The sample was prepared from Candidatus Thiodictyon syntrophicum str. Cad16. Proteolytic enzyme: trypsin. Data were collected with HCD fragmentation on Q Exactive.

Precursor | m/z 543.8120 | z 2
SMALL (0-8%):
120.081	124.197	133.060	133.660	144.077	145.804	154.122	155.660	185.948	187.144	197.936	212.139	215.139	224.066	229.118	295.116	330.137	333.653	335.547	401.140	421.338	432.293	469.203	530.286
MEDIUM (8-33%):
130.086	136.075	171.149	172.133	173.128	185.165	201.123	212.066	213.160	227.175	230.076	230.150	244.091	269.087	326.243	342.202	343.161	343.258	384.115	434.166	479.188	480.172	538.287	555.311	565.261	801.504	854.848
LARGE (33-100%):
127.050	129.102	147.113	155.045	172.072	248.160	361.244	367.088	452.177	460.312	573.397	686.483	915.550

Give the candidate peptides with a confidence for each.
GNNDLLVLTK, probability 99%

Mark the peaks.
147.11: y1 +K
248.16: y2 +T
361.24: y3 +L
460.31: y4 +V
573.40: y5 +L
686.48: y6 +L
801.50: y7 +D
915.55: y8 +N
172.07: b2 +GN
401.14: b4 +ND
129.10: y1-H2O
130.09: y1-NH3
230.15: y2-H2O
155.05: b2-NH3
269.09: b3-NH3
384.12: b4-NH3
144.08: a2
185.17: internal-LV-CO
187.14: internal-LT-CO
201.12: internal-DL-CO
213.16: internal-LV
215.14: internal-LT
227.18: internal-LL
229.12: internal-DL
230.08: internal-ND
326.24: internal-LLV
342.20: internal-DLL
343.16: internal-NDL

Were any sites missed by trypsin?
Missed cleavages: none.

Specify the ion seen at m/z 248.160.
Peak m/z 248.160 -> y2: the last 2 residues (TK), charge 1+.

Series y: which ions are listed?
y1, y2, y3, y4, y5, y6, y7 and y8.